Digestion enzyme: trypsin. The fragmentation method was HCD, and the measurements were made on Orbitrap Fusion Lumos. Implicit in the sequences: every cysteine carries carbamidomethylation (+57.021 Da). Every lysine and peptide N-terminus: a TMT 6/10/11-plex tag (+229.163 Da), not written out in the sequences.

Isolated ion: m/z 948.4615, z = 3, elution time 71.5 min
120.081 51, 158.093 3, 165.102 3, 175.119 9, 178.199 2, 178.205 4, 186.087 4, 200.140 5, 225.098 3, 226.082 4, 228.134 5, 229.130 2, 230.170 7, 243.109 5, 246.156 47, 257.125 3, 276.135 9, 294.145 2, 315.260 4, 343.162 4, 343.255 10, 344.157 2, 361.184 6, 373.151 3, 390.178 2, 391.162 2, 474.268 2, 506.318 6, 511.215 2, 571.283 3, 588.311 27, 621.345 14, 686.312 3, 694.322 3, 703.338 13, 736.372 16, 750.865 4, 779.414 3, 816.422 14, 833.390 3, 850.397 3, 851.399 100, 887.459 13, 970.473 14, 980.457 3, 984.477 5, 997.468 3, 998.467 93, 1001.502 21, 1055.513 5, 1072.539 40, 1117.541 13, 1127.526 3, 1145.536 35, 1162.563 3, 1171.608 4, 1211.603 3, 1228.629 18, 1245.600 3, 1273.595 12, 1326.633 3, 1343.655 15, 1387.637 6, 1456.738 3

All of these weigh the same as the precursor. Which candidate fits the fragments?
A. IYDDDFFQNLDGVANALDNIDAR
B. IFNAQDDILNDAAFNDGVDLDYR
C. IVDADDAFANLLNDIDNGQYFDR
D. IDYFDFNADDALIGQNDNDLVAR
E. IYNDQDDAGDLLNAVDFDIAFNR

Which one? A, IYDDDFFQNLDGVANALDNIDAR. Per candidate, the matched b and y ions number 23 for A, 2 for B, 3 for C, 4 for D and 4 for E.

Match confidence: 99%
Fragment assignments: y1 175.119 | y2 246.156 | y3 361.184 | y4 474.268 | y5 588.311 | y6 703.338 | y7 816.422 | y8 887.459 | y9 1001.502 | y10 1072.539 | y11 1171.608 | y12 1228.629 | y13 1343.655 | y14 1456.738 | b1 343.255 | b2 506.318 | b3 621.345 | b4 736.372 | b5 851.399 | b6 998.467 | b7 1145.536 | b8 1273.595 | b9 1387.637 | y1-NH3 158.093 | y2-NH3 229.130 | y3-NH3 344.157 | y5-NH3 571.283 | y6-NH3 686.312 | y9-NH3 984.477 | y10-NH3 1055.513 | y12-NH3 1211.603 | y13-NH3 1326.633 | b5-H2O 833.390 | b6-H2O 980.457 | b7-H2O 1127.526 | a1 315.260 | a6 970.473 | a7 1117.541 | a8 1245.600 | int. AN 186.087 | int. NL-CO 200.140 | int. NL 228.134 | int. QN 243.109 | int. ANA 257.125 | int. FQ 276.135 | int. NLD 343.162 | int. FQN 390.178 | imm. F 120.081 | intact tag 230.170